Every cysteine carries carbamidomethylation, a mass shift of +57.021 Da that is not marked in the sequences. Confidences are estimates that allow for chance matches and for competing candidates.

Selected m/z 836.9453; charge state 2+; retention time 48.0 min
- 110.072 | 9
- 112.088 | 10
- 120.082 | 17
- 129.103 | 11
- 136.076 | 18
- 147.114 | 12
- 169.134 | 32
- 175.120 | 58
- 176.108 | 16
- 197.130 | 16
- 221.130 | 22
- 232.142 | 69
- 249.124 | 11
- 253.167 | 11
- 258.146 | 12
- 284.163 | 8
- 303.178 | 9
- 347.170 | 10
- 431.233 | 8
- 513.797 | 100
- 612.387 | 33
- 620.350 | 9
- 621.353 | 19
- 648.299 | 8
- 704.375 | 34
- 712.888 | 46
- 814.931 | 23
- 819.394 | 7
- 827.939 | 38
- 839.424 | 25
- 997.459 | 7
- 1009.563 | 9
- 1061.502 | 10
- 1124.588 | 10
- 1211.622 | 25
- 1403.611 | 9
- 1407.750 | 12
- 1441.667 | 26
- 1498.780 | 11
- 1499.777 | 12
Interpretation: FTPVSDSNGRPLVQR (highly likely)
Mass error: +4.1 ppm
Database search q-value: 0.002
Protein's organism: Candida albicans
Order not fixed by the main ion series: F1-T2, P3-D6, S7-R10, P11-V13
Fragment annotation:
mz,ion
112.088,imm. R-NH3
120.082,imm. F
169.134,int(PV-CO)
175.120,y1
197.130,int(PV)
221.130,a2
249.124,b2
284.163,int(PVS)
303.178,y2
513.797,y9++
612.387,y5
704.375,y13-NH3++
712.888,y13++
827.939,precursor-H2O++
1009.563,y9-NH3
1061.502,b10
1124.588,y10-NH3
1211.622,y11-NH3
1407.750,y13-NH3
1498.780,b14
1499.777,b14 13C

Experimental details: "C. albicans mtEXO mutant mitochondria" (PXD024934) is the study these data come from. Sample species: Candida albicans. Enzymatic digestion was performed using trypsin. For these measurements the instrument was LTQ Orbitrap Elite and fragmentation was done by HCD.